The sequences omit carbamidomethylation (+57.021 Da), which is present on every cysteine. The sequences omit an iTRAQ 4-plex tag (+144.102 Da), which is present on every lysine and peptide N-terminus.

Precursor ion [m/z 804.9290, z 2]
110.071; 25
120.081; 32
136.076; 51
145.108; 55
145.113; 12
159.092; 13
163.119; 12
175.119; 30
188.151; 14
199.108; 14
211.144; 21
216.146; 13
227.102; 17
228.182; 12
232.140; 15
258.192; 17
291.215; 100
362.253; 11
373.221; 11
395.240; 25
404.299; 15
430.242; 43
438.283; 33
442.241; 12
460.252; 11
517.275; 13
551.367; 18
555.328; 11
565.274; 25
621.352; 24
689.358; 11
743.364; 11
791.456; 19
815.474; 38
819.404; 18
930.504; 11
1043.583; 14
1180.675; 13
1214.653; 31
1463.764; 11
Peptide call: IDSLMNAVGCLK
Chance of being right: 90%
Other possibilities: n/a
Modified residues: only the fixed ones
Chemical formula: C63[13C]6H121N17[15N]2O20S2
Matched intensity: 31%
Order not shown by the fragments: L4-N6, A7-V8, G9-C10
Labelled peaks: 291.215 y1 +K | 404.299 y2 +L | 621.352 y4 +GC | 791.456 y6 +AV | 258.192 b1 +I | 373.221 b2 +D | 460.252 b3 +S | 442.241 b3-H2O | 555.328 b4-H2O | 145.108 cleaved tag

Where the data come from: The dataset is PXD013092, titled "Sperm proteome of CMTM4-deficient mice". Species of origin: Mus musculus. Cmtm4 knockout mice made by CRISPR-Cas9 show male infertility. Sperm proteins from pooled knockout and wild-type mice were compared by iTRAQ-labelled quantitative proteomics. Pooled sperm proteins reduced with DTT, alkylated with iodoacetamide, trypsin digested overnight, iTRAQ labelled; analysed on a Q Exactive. Experimental condition: material: sperm; itraq mix: Cmtm4 knockout and wild type. Cleavage enzyme: trypsin. Instrument for these spectra: Q Exactive.